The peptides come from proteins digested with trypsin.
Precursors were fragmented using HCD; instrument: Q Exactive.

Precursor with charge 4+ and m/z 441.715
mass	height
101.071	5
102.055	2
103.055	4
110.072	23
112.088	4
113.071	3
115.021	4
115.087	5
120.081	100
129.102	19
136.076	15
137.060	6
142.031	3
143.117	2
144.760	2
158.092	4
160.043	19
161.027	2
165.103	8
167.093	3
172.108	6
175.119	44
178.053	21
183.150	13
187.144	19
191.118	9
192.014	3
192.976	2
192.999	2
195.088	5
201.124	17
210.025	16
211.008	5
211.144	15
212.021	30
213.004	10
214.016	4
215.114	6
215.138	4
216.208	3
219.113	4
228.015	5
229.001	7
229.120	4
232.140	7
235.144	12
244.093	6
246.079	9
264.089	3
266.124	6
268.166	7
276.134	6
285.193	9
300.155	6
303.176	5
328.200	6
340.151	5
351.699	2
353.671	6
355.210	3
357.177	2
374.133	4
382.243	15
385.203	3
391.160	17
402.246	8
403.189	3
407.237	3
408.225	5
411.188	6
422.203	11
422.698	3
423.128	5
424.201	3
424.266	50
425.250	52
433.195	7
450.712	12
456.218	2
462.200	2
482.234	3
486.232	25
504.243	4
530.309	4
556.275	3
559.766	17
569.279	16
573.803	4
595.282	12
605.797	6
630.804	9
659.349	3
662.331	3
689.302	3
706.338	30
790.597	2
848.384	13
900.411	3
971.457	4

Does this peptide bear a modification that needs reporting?
Modifications to report: none.

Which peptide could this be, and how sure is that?
#1 FQDLAAFAGHHEHQR 99%

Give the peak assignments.
imm Q at 101.071; imm E at 102.055; imm H at 110.072; imm R-17 at 112.088; imm F at 120.081; y1-17 at 158.092; y1 at 175.119; internal-AGH at 266.124; b2 at 276.134; internal-DLA at 300.155; y2 at 303.176; y5^2 at 353.671; internal-QDL at 357.177; b3-17 at 374.133; b3 at 391.160; y6^2 at 422.203; y7^2 at 450.712; y8^2 at 486.232; b4 at 504.243; y9^2 at 559.766; y4 at 569.279; y10^2 at 595.282; y11^2 at 630.804; y5-17 at 689.302; y5 at 706.338; y7 at 900.411; y8 at 971.457

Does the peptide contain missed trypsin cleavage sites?
No.

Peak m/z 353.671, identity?
The ion observed at m/z 353.671 is y5^2. It represents the last 5 residues (HEHQR), charge 2+.